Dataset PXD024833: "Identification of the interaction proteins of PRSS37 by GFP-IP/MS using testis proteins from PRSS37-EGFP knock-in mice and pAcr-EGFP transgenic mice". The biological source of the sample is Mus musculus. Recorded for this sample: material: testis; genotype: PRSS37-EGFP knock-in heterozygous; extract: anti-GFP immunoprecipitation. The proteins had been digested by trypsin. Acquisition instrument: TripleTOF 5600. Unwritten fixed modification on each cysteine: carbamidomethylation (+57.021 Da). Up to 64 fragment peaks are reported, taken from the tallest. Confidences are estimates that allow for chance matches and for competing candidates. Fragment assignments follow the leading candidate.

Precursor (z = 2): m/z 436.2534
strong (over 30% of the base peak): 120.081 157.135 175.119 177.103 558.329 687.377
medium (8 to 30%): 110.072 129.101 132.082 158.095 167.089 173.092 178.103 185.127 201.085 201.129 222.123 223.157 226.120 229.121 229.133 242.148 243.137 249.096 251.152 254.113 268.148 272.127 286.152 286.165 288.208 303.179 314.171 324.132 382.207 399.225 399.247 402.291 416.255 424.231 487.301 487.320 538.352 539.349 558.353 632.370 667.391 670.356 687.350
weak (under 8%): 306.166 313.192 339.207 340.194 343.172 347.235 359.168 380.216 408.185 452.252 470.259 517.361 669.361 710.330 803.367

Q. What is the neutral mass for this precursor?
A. Applying (m/z − 1.00728) × 2 yields 870.492 Da.

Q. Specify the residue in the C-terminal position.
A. The residue is arginine (R).

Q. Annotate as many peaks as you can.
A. 175.12 [y1]; 303.18 [y3]; 416.26 [y4]; 487.30 [y5]; 558.33 [y6]; 687.38 [y7]; 185.13 [b2]; 314.17 [b3]; 158.10 [y1-NH3]; 229.13 [y2-NH3]; 286.15 [y3-NH3]; 669.36 [y7-H2O]; 670.36 [y7-NH3]; 157.14 [a2]; 173.09 [internal EA-CO]; 201.09 [internal EA]; 242.15 [internal ALG]

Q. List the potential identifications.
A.
1) AIEAALGAR | 0.99

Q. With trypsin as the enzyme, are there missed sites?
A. None were missed.

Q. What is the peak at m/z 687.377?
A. m/z 687.377 is labelled y7, which refers to the last 7 residues (EAALGAR), charge 1+.

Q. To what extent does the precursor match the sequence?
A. Error in ppm: -0.1 (calculated m/z 436.2534).